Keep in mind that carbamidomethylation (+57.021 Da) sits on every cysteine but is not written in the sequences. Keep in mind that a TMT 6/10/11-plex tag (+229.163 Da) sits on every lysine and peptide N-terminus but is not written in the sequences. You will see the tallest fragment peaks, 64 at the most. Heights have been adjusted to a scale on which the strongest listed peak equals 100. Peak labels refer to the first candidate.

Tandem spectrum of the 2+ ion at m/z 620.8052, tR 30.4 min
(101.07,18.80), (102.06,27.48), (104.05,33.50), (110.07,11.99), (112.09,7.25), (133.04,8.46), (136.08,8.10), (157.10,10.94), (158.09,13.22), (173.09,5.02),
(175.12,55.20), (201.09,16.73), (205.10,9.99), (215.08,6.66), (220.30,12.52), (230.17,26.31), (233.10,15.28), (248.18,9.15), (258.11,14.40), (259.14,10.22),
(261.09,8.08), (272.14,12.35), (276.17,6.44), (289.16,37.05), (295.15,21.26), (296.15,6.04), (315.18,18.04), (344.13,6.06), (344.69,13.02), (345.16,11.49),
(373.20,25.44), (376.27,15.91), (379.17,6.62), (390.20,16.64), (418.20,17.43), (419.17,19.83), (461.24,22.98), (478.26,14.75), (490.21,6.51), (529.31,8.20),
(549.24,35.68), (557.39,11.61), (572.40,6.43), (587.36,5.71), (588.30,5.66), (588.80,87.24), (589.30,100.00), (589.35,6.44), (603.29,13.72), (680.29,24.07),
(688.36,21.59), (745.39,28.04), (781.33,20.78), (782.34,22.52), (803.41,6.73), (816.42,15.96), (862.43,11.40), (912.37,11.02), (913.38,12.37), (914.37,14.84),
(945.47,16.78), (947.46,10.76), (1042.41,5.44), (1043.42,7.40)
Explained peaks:
mz,ion
588.80,precursor-CH4SO^2
175.12,y1
104.05,imm M
230.17,whole tag
680.29,y5
315.18,y3-CH4SO
945.47,b6-CH4SO
158.09,y1-NH3
862.43,b5
112.09,imm R-NH3
379.17,y3
Peptide: SMIWDM(+15.99)GR
Confidence: 90%
Alternative assignments: none
Mods: oxidation on M6
Monoisotopic mass: 1239.5943 Da
Matched intensity: 27%
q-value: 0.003
Observed mass: 1239.596 Da
Order not shown by the fragments: S1-I3, W4-D5, M6-G7

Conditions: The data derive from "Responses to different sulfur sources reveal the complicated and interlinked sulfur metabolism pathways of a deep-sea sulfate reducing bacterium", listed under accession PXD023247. Species: Oceanidesulfovibrio marinus. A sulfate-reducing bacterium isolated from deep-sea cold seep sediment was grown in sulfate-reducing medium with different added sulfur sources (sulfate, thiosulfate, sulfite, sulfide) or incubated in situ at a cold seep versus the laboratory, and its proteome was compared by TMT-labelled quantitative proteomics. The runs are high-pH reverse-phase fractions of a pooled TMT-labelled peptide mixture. Conditions of this sample: run type: fraction series; strain: CS1; material: cells. The proteins underwent trypsin digestion. Measured on Q Exactive Plus (HCD).